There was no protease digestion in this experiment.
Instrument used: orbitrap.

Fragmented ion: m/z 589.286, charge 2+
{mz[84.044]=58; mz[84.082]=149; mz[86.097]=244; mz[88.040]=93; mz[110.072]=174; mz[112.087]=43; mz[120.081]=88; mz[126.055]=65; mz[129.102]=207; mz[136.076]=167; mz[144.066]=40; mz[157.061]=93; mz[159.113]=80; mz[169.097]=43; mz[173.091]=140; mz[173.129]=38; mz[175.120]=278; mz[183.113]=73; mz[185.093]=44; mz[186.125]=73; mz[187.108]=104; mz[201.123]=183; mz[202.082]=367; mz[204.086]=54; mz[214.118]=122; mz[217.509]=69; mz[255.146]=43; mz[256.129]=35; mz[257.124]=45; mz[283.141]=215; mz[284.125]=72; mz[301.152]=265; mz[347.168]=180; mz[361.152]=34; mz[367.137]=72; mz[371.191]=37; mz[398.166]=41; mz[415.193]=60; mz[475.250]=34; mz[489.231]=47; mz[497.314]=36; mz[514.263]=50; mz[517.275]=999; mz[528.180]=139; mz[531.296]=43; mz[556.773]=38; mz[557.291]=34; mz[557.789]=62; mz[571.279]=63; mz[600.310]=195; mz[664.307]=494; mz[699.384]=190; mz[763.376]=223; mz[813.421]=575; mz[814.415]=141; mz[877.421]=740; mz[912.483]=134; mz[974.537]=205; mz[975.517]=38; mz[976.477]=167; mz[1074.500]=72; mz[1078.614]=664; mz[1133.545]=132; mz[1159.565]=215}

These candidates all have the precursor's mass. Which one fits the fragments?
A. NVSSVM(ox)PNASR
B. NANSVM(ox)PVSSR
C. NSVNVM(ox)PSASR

C = NSVNVM(ox)PSASR. Matched b and y ions: 4 for A, 1 for B and 10 for C.

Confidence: 99%
Annotated peaks:
112.087: immonium R-NH3
159.113: int(SV-CO)
169.097: int(SV-H2O)
175.120: y1
185.093: int(PS)
186.125: int(VN-CO)
187.108: int(SV)
202.082: b2
214.118: int(VN)
256.129: int(PSA)
283.141: b3-H2O
284.125: b3-NH3
301.152: b3
361.152: int(NVM(ox))
398.166: b4-NH3
415.193: b4
514.263: b5
517.275: y5
600.310: y6-CH4SO
664.307: y6
763.376: y7
813.421: y8-CH4SO
877.421: y8
976.477: y9